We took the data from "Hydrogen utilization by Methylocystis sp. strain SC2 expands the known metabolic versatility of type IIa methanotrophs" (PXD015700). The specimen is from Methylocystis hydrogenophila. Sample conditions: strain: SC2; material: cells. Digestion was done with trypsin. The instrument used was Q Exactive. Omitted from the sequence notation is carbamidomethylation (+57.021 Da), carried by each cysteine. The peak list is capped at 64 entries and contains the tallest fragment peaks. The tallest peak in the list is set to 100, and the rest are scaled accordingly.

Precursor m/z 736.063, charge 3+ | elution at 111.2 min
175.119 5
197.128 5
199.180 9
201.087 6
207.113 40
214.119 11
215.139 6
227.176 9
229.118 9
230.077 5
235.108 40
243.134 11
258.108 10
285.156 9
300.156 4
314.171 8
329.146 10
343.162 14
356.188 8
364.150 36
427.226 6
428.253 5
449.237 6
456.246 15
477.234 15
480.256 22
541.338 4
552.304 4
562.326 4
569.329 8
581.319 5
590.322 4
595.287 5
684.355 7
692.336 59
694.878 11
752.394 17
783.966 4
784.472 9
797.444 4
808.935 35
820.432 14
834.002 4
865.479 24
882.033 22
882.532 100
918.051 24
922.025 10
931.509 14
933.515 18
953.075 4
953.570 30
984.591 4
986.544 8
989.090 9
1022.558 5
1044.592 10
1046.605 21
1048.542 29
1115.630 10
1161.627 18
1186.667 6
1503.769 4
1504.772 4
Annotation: -
First choice: no peptide assigned
Observed mass: 2205.167 Da